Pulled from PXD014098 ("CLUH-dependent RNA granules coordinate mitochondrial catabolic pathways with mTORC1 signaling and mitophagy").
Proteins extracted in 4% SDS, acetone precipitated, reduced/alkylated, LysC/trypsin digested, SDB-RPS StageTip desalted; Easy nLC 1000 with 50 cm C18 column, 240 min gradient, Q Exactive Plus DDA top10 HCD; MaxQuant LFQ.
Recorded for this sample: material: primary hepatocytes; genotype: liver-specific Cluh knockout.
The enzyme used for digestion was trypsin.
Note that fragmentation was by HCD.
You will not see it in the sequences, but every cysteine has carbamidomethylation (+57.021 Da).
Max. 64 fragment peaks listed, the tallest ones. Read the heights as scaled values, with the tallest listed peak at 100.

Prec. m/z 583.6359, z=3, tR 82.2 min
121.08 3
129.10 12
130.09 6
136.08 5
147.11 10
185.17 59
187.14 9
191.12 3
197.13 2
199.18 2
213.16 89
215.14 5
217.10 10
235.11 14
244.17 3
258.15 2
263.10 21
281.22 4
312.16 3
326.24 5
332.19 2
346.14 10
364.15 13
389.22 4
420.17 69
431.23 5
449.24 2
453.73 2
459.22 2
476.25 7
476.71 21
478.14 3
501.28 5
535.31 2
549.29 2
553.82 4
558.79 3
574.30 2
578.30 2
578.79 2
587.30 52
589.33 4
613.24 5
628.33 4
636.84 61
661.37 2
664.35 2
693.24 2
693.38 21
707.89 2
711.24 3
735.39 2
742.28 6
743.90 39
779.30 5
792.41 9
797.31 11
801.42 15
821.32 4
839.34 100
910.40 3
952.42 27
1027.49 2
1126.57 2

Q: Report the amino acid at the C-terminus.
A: That is lysine (K).

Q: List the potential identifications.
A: FDTLVGDRGAQLSGGQK (confidence 99%)

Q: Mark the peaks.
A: 129.10: y1-H2O, 130.09: y1-NH3, 147.11: y1, 235.11: a2, 258.15: y2-NH3, 263.10: b2, 332.19: y3, 346.14: b3-H2O, 364.15: b3, 389.22: y4, 459.22: b4-H2O, 476.25: y5, 501.28: y10^2+, 558.79: y11^2+, 578.30: y12-H2O^2+, 578.79: y12-NH3^2+, 587.30: y12^2+, 589.33: y6, 628.33: b12-H2O^2+, 636.84: y13^2+, 693.38: y14^2+, 735.39: y15-NH3^2+, 743.90: y15^2+, 792.41: y16-H2O^2+, 801.42: y16^2+

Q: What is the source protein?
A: Phosphatidylcholine translocator ABCB4 (Abcb4, P21440), residues 519 to 535.

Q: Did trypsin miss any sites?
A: Cleavage did not occur after R8; the total is 1.

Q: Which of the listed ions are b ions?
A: b2 and b3.

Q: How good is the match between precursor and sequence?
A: Calc. m/z 583.6357, error +0.3 ppm.